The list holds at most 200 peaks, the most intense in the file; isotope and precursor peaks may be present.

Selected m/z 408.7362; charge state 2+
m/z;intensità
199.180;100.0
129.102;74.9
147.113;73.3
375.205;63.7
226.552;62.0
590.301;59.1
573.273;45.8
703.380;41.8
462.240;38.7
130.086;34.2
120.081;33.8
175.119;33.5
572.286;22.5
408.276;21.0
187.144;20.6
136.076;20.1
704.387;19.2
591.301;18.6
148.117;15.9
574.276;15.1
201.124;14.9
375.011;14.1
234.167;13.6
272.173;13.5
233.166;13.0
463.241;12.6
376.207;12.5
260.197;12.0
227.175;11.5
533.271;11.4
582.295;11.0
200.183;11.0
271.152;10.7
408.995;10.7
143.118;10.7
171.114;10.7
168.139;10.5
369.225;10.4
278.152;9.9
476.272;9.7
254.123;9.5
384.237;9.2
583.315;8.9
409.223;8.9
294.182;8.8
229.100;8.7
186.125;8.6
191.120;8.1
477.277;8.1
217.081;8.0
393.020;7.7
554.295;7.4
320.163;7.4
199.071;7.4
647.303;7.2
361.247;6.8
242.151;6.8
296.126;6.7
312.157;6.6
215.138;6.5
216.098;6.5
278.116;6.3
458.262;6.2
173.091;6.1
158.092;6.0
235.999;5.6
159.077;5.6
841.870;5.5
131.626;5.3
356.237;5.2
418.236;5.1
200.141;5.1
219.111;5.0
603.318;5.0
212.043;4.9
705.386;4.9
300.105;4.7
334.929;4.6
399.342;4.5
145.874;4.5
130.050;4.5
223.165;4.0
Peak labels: 147.113 y1 | 278.152 y2 | 375.205 y3 | 462.240 y4 | 590.301 y5 | 703.380 y6 | 227.175 b2 | 129.102 y1-H2O | 130.086 y1-NH3 | 572.286 y5-H2O | 573.273 y5-NH3 | 199.180 a2 | 216.098 internal QS | 229.100 internal PM | 242.151 internal IQ | 148.117 y1 iso1 | 200.183 a2 iso1 | 376.207 y3 iso1 | 463.241 y4 iso1 | 574.276 y5-NH3 iso1 | 591.301 y5 iso1 | 704.387 y6 iso1 | 705.386 y6 iso2
Suggested sequence: IIQSPMK
Estimated confidence: high, 99%
Elemental formula: C36H65N9O10S; Mass error: +0.4 ppm; Bonds covered: 6 of 6; Source protein: Glycerol dehydrogenase (gldA, A0ABX5QSK1); Organism: Fervidobacterium changbaicum

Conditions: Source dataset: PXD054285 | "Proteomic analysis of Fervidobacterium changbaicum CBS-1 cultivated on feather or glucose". The sample is from Fervidobacterium changbaicum. Experimental condition: strain: CBS-1; genome: CP026721. Digest: trypsin. The instrument in this experiment was Orbitrap Exploris 480.